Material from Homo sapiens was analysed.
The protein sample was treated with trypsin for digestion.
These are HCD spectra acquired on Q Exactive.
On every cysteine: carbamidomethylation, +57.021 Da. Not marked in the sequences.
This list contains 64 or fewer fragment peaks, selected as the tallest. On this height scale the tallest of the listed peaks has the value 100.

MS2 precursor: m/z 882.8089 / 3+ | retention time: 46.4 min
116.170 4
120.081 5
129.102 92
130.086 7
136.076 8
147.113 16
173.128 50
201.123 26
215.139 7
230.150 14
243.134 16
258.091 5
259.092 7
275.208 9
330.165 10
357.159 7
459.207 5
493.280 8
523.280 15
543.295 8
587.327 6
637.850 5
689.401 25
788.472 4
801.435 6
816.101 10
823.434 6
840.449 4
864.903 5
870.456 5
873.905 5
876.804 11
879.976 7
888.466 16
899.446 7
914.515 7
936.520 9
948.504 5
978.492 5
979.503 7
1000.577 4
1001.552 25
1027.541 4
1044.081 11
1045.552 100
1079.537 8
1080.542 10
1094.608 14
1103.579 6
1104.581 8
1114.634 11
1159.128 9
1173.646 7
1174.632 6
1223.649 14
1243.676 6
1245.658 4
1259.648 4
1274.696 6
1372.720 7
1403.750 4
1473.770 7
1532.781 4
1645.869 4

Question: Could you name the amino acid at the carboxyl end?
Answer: K = lysine.

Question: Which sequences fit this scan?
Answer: SLEETSKLIIEETKPCVPVSMKK
ID confidence: 99%

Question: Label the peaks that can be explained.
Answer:
* 147.113 = y1
* 275.208 = y2
* 493.280 = y4
* 689.401 = y6
* 788.472 = y7
* 948.504 = y8
* 1045.552 = y9
* 523.280 = y9++
* 1173.646 = y10
* 587.327 = y10++
* 1274.696 = y11
* 637.850 = y11++
* 1403.750 = y12
* 1532.781 = y13
* 1645.869 = y14
* 823.434 = y14++
* 879.976 = y15++
* 936.520 = y16++
* 1044.081 = y18++
* 1094.608 = y19++
* 1159.128 = y20++
* 1223.649 = y21++
* 816.101 = y21+++
* 201.123 = b2
* 330.165 = b3
* 459.207 = b4
* 888.466 = b8
* 1001.552 = b9
* 1114.634 = b10
* 1243.676 = b11
* 1372.720 = b12
* 1473.770 = b13
* 801.435 = b14++
* 979.503 = b17++
* 129.102 = y1-H2O
* 130.086 = y1-NH3
* 1027.541 = y9-H2O
* 870.456 = b8-H2O
* 173.128 = a2
* 876.804 = prec-H2O+++
* 215.139 = int(LE-CO)
* 230.150 = int(TK)
* 243.134 = int(LE)
* 258.091 = int(PC)
* 259.092 = int(EE)
* 357.159 = int(PCV)
* 543.295 = int(PVSMK)